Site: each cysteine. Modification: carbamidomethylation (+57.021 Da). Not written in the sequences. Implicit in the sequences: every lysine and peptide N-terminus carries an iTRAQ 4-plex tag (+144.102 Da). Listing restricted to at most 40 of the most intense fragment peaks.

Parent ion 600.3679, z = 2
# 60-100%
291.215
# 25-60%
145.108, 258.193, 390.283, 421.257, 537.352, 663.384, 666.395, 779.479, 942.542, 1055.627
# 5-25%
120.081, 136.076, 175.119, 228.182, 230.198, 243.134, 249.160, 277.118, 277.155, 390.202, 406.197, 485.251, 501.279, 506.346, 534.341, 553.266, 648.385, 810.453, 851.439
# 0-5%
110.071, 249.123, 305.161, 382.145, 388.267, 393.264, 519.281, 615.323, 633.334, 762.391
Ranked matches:
#1 LYIEFVK [99%]
Molecular formula: C54[13C]6H94N10[15N]2O13
Calculated mass: 1198.7205 Da
Explained intensity: 85%
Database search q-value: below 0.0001
Organism: Mus musculus
Order not fixed by the main ion series: none
Fragment matches: 120.081 -> imm(F); 136.076 -> imm(Y); 145.108 -> whole tag; 230.198 -> a1; 243.134 -> internal-IE; 249.123 -> internal-EF-CO; 249.160 -> internal-YI-CO; 258.193 -> b1; 277.118 -> internal-EF; 277.155 -> internal-YI; 291.215 -> y1; 390.202 -> internal-IEF; 390.283 -> y2; 393.264 -> a2; 406.197 -> internal-YIE; 421.257 -> b2; 506.346 -> a3; 534.341 -> b3; 537.352 -> y3; 553.266 -> internal-YIEF; 648.385 -> y4-H2O; 663.384 -> b4; 666.395 -> y4; 779.479 -> y5; 810.453 -> b5; 942.542 -> y6

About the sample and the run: Taxonomy: Mus musculus. Sample details: material: sperm; itraq mix: Cmtm4 knockout and wild type. The proteins underwent trypsin digestion. Measured on Q Exactive.